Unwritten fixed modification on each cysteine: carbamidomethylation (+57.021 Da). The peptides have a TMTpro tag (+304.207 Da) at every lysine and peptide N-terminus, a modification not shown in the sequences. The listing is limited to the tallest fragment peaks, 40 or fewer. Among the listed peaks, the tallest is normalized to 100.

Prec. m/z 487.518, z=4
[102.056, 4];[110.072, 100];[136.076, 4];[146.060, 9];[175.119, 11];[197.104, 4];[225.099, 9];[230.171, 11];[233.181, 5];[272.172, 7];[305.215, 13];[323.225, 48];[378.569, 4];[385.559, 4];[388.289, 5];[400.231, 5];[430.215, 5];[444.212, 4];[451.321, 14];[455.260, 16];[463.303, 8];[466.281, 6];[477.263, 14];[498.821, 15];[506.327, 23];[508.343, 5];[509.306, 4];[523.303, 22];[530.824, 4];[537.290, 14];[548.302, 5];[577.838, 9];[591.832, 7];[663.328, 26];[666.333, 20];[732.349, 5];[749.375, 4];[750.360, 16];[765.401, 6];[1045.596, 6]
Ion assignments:
mz,ion
175.119,y1 +R
272.172,y2 +P
400.231,y3 +Q
537.290,y4 +H
666.333,y5 +E
765.401,y6 +V
466.281,b5 2+
1045.596,b6 +N
523.303,b6 2+
591.832,b7 2+ +H
102.056,imm(E)
110.072,imm(H)
305.215,tag ion
Plausible peptides:
1) RVLEENHVEHQPR | 99%
Mods: only the fixed ones
Theoretical neutral mass: 1946.0407 Da
Intensity explained: 44%
Backbone bonds with an ion: 8 of 12
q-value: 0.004
From protein: Oxysterol-binding protein-related protein 3 (OSBPL3, Q9H4L5)
Residues: 841-853
Organism: Homo sapiens
Precursor neutral mass: 1946.043 Da

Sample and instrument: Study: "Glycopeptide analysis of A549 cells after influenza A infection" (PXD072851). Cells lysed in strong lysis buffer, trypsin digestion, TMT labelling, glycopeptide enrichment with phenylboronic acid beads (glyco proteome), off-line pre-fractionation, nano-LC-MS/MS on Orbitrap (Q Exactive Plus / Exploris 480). The proteins underwent trypsin digestion. Peptides were fragmented with HCD.